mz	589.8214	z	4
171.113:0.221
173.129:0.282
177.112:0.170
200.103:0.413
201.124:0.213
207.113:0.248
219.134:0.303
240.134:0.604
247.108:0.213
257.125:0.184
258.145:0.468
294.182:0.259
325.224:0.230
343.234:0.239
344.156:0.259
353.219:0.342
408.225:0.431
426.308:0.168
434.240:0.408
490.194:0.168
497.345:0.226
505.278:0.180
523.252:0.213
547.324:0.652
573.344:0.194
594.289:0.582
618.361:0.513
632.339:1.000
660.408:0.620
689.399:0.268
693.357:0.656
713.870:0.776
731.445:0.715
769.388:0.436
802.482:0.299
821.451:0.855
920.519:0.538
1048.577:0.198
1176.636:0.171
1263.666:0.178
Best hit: AYKALIAAQYSGAQVKVADNFK
Confidence: 0.99
Alternatives: nothing close
PTMs: none | Molecular formula: C108H170N28O31 | Calculated monoisotopic mass: 2355.2587 Da | Bonds covered: 16 of 21 | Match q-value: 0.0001 | Source protein: Elongation factor 1-gamma (eEF1gamma, Q9NJH0) | Neutral mass: 2355.256 Da | Order not fixed by the main ion series: A1-A4, G12-A13, F21-K22
Matched peaks:
  632.34 y12 2+
  821.45 y7
  713.87 y13 2+
  731.45 b7
  693.36 y6
  547.32 b5
  660.41 b6
  594.29 y5
  920.52 y8
  769.39 y14-NH3 2+
  408.23 y3
  200.10 int(AQ)
  434.24 b4
  802.48 b8
  344.16 int(SGAQ)
  294.18 y2
  207.11 a2
  171.11 int(VA)
  523.25 y4
  1048.58 y9
  257.13 int(GAQ)
  1263.67 y12
  1176.64 y11
  426.31 int(KALI)

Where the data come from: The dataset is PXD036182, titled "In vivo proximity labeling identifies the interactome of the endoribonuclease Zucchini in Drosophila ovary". In terms of species, the sample is from Drosophila melanogaster. Experimental condition: material: ovary; genotype: transgenic Zucchini-TurboID; treatment: bait: Zucchini-TurboID; extract: streptavidin-enriched biotinylated peptides. The peptides come from proteins digested with trypsin. The mass spectrometer used was Orbitrap Eclipse, with HCD as the fragmentation method.